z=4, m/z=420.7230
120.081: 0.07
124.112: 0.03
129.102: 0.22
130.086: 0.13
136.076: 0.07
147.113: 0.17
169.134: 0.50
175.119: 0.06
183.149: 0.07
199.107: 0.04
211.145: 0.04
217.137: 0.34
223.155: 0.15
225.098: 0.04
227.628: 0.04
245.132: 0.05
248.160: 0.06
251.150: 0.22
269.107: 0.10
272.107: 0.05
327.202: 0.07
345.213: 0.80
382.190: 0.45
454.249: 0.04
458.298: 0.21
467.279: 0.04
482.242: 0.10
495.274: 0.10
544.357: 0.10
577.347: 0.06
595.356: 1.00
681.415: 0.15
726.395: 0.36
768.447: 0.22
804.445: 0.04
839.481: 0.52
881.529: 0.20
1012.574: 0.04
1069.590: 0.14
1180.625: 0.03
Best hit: C(+39.99)KPIEGMLSHQLKR
Confidence in the match: medium
Labelled peaks:
120.081: 0.07 [?]
124.112: 0.03 [?]
129.102: 0.22 [?]
130.086: 0.13 [?]
136.076: 0.07 [?]
147.113: 0.17 [?]
169.134: 0.50 [?]
175.119: 0.06 [y1]
183.149: 0.07 [?]
199.107: 0.04 [?]
211.145: 0.04 [?]
217.137: 0.34 [?]
223.155: 0.15 [?]
225.098: 0.04 [?]
227.628: 0.04 [?]
245.132: 0.05 [?]
248.160: 0.06 [?]
251.150: 0.22 [?]
269.107: 0.10 [?]
272.107: 0.05 [b2]
327.202: 0.07 [?]
345.213: 0.80 [?]
382.190: 0.45 [?]
454.249: 0.04 [a4]
458.298: 0.21 [?]
467.279: 0.04 [?]
482.242: 0.10 [b4]
495.274: 0.10 [?]
544.357: 0.10 [y4]
577.347: 0.06 [?]
595.356: 1.00 [?]
681.415: 0.15 [y5]
726.395: 0.36 [?]
768.447: 0.22 [y6]
804.445: 0.04 [?]
839.481: 0.52 [?]
881.529: 0.20 [y7]
1012.574: 0.04 [y8]
1069.590: 0.14 [y9]
1180.625: 0.03 [y10-H2O]

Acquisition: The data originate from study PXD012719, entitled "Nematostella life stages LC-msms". The sample derives from Nematostella vectensis. The digest was prepared with trypsin. Note that the instrument was Q Exactive. Fragment peaks have been charge-reduced to 1+ wherever their charge could be determined.